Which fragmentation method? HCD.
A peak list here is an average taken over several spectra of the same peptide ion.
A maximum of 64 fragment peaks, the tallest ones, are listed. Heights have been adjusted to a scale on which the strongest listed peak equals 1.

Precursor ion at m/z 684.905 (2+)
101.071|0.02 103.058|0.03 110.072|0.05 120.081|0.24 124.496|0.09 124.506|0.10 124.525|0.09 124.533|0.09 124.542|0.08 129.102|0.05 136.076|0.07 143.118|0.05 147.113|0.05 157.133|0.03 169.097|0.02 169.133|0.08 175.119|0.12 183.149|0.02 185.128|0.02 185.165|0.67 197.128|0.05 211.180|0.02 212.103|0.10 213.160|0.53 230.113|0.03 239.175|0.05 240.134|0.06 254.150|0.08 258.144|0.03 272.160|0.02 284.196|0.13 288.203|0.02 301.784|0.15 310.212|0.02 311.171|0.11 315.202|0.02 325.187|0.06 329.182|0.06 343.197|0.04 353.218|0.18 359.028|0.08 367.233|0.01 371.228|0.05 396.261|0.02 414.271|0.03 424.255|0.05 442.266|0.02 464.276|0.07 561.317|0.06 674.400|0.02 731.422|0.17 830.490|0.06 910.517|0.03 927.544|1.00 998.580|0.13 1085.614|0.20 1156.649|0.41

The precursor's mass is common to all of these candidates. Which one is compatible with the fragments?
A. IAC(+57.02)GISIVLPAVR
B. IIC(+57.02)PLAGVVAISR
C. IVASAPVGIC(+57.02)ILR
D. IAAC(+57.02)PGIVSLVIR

Final answer: C, IVASAPVGIC(+57.02)ILR.

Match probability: 99%
Assigned peaks: {"169.10": "int(AP)", "169.13": "int(PV-CO)", "175.12": "y1", "185.17": "a2", "197.13": "int(PV)", "212.10": "int(ASA-H2O)", "213.16": "b2", "230.11": "int(ASA)", "240.13": "int(VAS-H2O)", "254.15": "int(PVG)", "258.14": "int(VAS)", "284.20": "b3", "288.20": "y2", "325.19": "int(APVG)", "329.18": "int(VASA)", "353.22": "b4-H2O", "367.23": "int(PVGI)", "371.23": "b4", "414.27": "a5", "424.26": "b5-H2O", "442.27": "b5", "464.28": "y8++", "561.32": "y4", "674.40": "y5", "731.42": "y6", "830.49": "y7", "910.52": "y8-NH3", "927.54": "y8", "998.58": "y9", "1085.61": "y10", "1156.65": "y11"}